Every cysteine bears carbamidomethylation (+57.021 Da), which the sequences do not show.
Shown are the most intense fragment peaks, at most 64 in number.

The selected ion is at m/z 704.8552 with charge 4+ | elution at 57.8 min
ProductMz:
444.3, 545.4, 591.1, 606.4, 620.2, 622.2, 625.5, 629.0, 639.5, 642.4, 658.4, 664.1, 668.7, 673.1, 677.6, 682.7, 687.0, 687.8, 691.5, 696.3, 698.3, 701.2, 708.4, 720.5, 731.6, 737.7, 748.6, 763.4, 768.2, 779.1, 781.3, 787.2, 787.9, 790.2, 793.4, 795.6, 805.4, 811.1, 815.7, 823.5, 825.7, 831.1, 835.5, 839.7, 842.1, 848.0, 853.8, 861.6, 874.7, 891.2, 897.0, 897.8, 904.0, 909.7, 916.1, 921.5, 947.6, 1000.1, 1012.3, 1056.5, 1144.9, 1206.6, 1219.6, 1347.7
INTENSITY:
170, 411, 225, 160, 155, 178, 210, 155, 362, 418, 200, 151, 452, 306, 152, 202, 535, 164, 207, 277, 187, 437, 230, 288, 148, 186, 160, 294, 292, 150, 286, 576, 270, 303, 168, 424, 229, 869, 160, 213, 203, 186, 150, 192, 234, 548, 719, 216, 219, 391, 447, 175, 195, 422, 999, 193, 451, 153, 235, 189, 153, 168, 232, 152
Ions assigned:
444.3,y4
545.4,y5
658.4,b7
691.5,y6-NH3
708.4,y6
787.2,y20³⁺
795.6,y7
811.1,y21³⁺
823.5,y14²⁺
897.0,y23³⁺
909.7,y8
916.1,y24³⁺
947.6,y16²⁺
1056.5,y9
1144.9,y19²⁺
1219.6,y10
1347.7,y11
Shortlist:
#1 AGEEAAEHQFTGIKKYFNSYTLVGR 0.99
Chemical formula: C127H190N34O39 | Monoisotopic mass: 2815.3929 Da | Precursor mass error: -0.4 ppm | Intensity explained: 35% | Backbone bonds with an ion: 16 of 24 | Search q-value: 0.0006 | Species: Pogona vitticeps | Neutral mass: 2815.392 Da

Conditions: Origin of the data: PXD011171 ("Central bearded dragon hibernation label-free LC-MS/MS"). The biological source of the sample is Pogona vitticeps. Digestion of the proteins employed trypsin. Acquisition instrument: Orbitrap Fusion Lumos. Fragment tolerance: 0.5 m/z.